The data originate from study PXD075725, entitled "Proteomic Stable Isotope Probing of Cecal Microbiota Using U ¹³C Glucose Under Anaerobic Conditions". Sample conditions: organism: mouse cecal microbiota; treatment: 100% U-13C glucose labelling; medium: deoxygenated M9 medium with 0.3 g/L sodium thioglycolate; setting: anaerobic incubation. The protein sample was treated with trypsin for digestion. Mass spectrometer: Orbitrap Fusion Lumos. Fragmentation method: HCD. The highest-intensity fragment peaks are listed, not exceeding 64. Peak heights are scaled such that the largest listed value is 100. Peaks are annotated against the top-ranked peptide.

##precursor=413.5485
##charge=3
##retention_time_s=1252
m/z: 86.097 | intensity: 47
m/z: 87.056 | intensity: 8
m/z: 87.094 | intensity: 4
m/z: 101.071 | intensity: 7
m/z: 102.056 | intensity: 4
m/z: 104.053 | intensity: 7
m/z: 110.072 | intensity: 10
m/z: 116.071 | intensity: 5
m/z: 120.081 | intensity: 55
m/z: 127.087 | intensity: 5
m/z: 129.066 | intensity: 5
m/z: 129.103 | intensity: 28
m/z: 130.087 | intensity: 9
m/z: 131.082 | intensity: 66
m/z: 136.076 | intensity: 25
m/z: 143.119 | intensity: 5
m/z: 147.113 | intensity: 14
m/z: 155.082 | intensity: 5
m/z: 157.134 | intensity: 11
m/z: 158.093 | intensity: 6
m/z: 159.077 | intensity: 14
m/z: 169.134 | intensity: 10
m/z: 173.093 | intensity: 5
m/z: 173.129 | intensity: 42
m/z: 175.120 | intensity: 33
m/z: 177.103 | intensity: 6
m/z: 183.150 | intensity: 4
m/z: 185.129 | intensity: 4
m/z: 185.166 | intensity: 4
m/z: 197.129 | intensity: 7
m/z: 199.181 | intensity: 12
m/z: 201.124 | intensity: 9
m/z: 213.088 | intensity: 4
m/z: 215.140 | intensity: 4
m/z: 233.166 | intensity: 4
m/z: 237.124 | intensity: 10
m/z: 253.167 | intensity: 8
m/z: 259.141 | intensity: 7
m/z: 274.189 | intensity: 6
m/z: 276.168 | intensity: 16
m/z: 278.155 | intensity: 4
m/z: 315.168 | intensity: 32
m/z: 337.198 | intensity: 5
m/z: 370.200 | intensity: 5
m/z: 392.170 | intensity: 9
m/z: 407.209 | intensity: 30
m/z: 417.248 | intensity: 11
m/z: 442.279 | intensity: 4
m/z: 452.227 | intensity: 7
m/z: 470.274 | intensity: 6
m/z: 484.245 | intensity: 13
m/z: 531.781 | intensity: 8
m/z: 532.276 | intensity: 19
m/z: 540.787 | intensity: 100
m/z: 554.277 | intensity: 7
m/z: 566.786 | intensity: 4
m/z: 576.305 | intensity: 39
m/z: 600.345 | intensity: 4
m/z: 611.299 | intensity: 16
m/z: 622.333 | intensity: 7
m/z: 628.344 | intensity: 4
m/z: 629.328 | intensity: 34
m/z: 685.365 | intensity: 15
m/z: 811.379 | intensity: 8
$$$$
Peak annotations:
ion	m/z
imm(L/I)	86.097
imm(E)	102.056
imm(M)	104.053
imm(F)	120.081
a2	131.082
internal AL-CO	157.134
y1-NH3	158.093
b2	159.077
y1	175.120
internal AL	185.129
y2-NH3	259.141
y2	276.168
y3	407.209
internal LRAE	470.274
y8^2+	484.245
y9-H2O^2+	531.781
y9-NH3^2+	532.276
y9^2+	540.787
y4	554.277
y10^2+	576.305
a6	600.345
y5	611.299
b6	628.344
b7	685.365
y7	811.379
Shortlist:
1. SALRAEGFMTR (0.99)
Modifications: none; Molecular formula: C52H87N17O16S; Monoisotopic mass: 1237.6237 Da; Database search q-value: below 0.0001; Residues the ladder does not order: A5-E6